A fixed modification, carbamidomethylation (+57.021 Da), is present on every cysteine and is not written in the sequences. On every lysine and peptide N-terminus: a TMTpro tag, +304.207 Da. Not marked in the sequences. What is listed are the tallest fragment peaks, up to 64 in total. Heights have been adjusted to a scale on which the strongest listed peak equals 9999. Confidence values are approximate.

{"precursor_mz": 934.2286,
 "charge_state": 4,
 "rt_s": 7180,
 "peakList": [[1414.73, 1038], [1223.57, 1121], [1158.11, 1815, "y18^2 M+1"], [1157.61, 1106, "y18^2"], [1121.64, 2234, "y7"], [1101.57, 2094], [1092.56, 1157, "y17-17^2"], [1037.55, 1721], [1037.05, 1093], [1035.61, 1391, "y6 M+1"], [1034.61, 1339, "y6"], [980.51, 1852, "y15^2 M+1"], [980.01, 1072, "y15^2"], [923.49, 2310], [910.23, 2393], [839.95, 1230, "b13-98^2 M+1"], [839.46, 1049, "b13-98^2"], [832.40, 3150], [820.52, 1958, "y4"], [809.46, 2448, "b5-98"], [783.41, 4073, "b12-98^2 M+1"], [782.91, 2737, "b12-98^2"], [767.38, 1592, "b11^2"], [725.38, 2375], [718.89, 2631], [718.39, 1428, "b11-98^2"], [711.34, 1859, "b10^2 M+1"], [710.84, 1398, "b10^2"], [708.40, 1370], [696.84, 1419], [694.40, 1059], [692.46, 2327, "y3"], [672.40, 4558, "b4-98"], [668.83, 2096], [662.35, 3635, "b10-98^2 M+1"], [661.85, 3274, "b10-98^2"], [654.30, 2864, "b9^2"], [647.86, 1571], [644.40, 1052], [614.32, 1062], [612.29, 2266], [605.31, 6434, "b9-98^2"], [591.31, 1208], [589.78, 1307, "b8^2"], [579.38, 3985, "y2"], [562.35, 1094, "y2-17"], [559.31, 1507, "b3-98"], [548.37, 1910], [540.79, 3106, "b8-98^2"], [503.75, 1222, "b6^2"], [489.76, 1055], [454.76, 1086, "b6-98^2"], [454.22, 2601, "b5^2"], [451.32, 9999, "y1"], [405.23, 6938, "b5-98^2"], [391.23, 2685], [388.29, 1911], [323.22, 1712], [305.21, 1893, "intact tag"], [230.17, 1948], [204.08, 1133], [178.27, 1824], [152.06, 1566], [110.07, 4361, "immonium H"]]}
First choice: QGS[Phospho]LHVGDEILEINGTNVTNHSVDQLQK
Posterior probability: 50%
Precursor neutral mass: 3732.885 Da

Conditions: Sample conditions: fraction: 1. The proteins had been digested by trypsin. Ions fragmented via HCD.